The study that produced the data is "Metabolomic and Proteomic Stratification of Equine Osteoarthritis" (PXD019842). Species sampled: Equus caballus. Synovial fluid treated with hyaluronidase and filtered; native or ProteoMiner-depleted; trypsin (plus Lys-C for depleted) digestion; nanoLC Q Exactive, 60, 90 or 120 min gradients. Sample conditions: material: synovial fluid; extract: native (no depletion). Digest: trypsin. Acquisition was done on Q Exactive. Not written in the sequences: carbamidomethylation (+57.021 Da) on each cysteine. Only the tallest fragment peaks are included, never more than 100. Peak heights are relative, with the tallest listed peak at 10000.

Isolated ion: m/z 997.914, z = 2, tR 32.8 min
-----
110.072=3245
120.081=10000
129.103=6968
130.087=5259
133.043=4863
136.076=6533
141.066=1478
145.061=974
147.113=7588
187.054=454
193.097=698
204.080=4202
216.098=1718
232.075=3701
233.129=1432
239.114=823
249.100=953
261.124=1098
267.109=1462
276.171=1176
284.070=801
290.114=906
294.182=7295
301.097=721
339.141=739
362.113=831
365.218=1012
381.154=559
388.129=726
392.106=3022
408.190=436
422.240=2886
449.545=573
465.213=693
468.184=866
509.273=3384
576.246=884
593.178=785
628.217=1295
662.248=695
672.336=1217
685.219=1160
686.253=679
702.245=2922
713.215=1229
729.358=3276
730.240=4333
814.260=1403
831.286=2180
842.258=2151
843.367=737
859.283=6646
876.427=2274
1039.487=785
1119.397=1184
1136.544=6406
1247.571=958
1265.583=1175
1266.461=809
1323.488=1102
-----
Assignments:
- 147.113: y1 +K
- 294.182: y2 +F
- 365.218: y3 +A
- 422.240: y4 +G
- 509.273: y5 +S
- 672.336: y6 +Y
- 729.358: y7 +G
- 876.427: y8 +F
- 1039.487: y9 +Y
- 1136.544: y10 +P
- 1265.583: y11 +E
- 232.075: b2 +CA
- 392.106: b3 +C
- 593.178: b5 +SN
- 730.240: b6 +H
- 859.283: b7 +E
- 1119.397: b9 +PY
- 1266.461: b10 +F
- 1323.488: b11 +G
- 662.248: b11²⁺
- 129.103: y1-H2O
- 130.087: y1-NH3
- 276.171: y2-H2O
- 1247.571: y11-H2O
- 713.215: b6-NH3
- 842.258: b7-NH3
- 133.043: a1
- 204.080: a2
- 702.245: a6
- 831.286: a7
- 145.061: int(SG)
- 216.098: int(SGA)
- 233.129: int(PY-CO)
- 239.114: int(HE-CO)
- 249.100: int(HE-H2O)
- 261.124: int(PY)
- 267.109: int(HE)
- 339.141: int(SNH)
- 362.113: int(CSN)
- 381.154: int(NHE)
- 408.190: int(PYF)
- 465.213: int(PYFG)
- 468.184: int(SNHE)
- 110.072: H immonium
- 120.081: F immonium
- 136.076: Y immonium
Peptide matches:
1. CACSNHEPYFGYSGAFK (very high)
Formula: C88H119N23O27S2; Cleavages seen: 14 of 16; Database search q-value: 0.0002; Measured neutral mass: 1993.813 Da; Residues whose order the peaks leave open: C1-A2, S4-N5